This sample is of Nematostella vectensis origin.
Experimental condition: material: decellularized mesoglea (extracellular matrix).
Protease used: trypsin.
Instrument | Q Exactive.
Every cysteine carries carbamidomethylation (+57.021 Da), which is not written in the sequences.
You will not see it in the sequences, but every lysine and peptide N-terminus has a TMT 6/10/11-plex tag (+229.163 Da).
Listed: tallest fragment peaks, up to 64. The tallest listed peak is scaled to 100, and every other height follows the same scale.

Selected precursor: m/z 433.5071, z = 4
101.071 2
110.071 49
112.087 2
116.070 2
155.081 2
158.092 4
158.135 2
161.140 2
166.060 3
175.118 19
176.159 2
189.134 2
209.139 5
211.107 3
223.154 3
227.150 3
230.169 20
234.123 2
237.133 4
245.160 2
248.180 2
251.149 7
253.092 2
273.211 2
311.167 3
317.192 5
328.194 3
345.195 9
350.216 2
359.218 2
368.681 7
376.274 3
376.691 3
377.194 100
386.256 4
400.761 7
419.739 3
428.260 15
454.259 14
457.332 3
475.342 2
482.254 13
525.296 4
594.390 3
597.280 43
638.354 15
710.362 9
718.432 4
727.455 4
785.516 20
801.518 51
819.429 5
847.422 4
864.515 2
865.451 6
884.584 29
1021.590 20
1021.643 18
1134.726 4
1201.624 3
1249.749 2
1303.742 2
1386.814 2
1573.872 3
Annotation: 175.12 = y1 | 428.26 = y4 | 785.52 = y5 | 884.58 = y6 | 1021.64 = y7 | 1134.73 = y8 | 1249.75 = y9 | 1386.81 = y10 | 345.20 = b1 | 482.25 = b2 | 597.28 = b3 | 710.36 = b4 | 847.42 = b5 | 1303.74 = b7 | 158.09 = y1-NH3 | 454.26 = a2 | 819.43 = a5 | 155.08 = PG internal | 209.14 = HV-CO internal | 223.15 = LH-CO internal | 237.13 = HV internal | 251.15 = LH internal | 253.09 = HD internal | 350.22 = LHV internal | 457.33 = VK internal | 594.39 = HVK internal | 110.07 = immonium H | 112.09 = immonium R-NH3 | 230.17 = cleaved tag
Possible sequences: {"DHDLHVKPGVR": "99%"}
Intensity explained: 52%; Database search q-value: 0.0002; Species: Nematostella vectensis; Precursor neutral mass: 1729.999 Da